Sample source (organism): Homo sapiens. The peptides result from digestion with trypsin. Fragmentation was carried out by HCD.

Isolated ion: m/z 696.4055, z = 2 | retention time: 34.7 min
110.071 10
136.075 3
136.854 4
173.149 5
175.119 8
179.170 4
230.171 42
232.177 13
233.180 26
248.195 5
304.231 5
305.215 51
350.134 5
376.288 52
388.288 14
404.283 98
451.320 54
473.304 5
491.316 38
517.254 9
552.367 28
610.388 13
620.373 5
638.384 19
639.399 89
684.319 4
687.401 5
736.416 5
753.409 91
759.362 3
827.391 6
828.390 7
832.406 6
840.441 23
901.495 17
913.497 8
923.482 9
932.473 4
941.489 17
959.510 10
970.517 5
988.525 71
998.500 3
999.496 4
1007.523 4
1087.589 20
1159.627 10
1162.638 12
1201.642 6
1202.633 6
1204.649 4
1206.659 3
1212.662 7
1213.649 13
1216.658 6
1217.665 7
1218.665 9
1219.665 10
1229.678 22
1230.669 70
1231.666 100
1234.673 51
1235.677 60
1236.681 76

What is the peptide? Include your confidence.
[+304.2071]-VSFDSTK[+304.2071] (firm)

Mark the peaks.
404.283 is b1, 753.409 is b4, 639.399 is y3, 988.525 is y6, 451.320 is y1, 376.288 is a1, 305.215 is intact tag, 491.316 is b2, 552.367 is y2, 840.441 is b5, 638.384 is b3, 901.495 is y5, 941.489 is b6, 610.388 is a3, 923.482 is b6-H2O, 913.497 is a6, 970.517 is y6-H2O, 620.373 is b3-H2O, 473.304 is b2-H2O, 736.416 is y4-H2O, 687.401 is p-H2O++, 350.134 is int SFD

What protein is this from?
A-kinase anchor protein 17A (AKAP17A, Q02040), residues 255 to 261.

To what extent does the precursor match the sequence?
Expected m/z 696.4049; deviation +0.8 ppm.